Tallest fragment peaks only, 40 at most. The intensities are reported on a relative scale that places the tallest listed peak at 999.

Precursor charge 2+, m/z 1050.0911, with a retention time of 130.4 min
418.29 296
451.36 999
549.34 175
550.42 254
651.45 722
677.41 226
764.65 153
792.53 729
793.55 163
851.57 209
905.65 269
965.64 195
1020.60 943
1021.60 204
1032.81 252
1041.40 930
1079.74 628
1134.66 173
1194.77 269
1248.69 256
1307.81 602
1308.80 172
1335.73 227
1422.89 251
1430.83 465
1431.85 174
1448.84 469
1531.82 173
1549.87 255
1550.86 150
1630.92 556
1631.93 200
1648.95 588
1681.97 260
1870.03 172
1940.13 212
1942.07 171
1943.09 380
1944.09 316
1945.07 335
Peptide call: (tmtpro)-LMQDLDNNSITVK(tmtpro)
Certainty: 99%
Elemental formula: C78[13C]14H157N19[15N]4O29S | Theoretical neutral mass: 2098.1589 Da | Precursor error: +4.1 ppm | Protein's organism: Homo sapiens | Neutral mass: 2098.168 Da
Fragment annotation:
418.29	b1
451.36	y1
549.34	b2
550.42	y2
651.45	y3
677.41	b3
764.65	y4
792.53	b4
793.55	b4 13C
851.57	y5
905.65	b5
965.64	y6
1020.60	b6
1021.60	b6 13C
1041.40	precursor-18^2+
1079.74	y7
1134.66	b7
1194.77	y8
1248.69	b8
1307.81	y9
1308.80	y9 13C
1335.73	b9
1422.89	y10
1430.83	b10-18
1431.85	b10-18 13C
1448.84	b10
1531.82	b11-18
1549.87	b11
1550.86	y11
1630.92	b12-18
1648.95	b12
1681.97	y12

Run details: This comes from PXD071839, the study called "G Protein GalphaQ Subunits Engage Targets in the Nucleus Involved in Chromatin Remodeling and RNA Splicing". Biological source: Homo sapiens. Conditions of this sample: strain: HEK293A; material: cells; extract: streptavidin pulldown of biotinylated proteins; multiplexed conditions: Galphaq(Q209L)-TurboID, Galphaq(wild type)-TurboID, TurboID-CaaX control. Enzymatic digestion was performed using trypsin. Setup: Orbitrap Fusion, CID. The fragment scans are low resolution (about ±0.5 m/z).